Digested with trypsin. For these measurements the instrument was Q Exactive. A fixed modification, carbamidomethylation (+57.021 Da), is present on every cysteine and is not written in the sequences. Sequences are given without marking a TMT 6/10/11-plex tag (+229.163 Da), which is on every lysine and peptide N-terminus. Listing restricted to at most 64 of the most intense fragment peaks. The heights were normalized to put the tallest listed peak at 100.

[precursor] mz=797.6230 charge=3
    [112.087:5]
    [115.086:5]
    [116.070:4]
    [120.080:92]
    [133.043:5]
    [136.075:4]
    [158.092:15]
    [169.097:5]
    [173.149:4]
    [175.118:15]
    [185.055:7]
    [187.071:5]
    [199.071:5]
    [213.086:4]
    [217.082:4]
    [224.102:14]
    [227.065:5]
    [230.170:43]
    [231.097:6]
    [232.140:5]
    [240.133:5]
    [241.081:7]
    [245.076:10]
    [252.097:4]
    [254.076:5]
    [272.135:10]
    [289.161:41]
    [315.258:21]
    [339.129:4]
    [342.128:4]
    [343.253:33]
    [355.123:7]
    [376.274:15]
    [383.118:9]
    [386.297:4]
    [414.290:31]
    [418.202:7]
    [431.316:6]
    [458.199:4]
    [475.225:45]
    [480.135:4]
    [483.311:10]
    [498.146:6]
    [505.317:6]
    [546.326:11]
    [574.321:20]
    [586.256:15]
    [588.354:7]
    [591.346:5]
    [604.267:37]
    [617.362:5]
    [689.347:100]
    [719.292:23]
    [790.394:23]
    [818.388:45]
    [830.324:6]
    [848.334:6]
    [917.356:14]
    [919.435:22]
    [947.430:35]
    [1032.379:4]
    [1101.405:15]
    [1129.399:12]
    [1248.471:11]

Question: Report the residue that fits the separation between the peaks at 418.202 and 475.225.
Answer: The spacing of 57.023 matches glycine (G), whose residue mass is 57.021.

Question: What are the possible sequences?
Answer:
1. IACDEEFS[Phospho]DS[Phospho]EDEGEGGR (prob. 99%)

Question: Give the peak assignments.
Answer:
  112.087 imm. R-NH3
  120.080 imm. F
  133.043 imm. C(cam)
  158.092 y1-NH3
  175.118 y1
  187.071 EG internal
  217.082 DE-CO internal
  227.065 DE-H2O internal
  230.170 intact tag
  232.140 y2
  245.076 DE internal
  272.135 y3-NH3
  289.161 y3
  315.258 a1
  343.253 b1
  386.297 a2
  414.290 b2
  418.202 y4
  458.199 y5-NH3
  475.225 y5
  546.326 a3
  574.321 b3
  586.256 y6-H2O
  604.267 y6
  689.347 b4
  719.292 y7
  790.394 a5
  818.388 b5
  830.324 y8-H2O
  848.334 y8
  917.356 y9-H3PO4
  919.435 a6
  947.430 b6
  1032.379 y10-H3PO4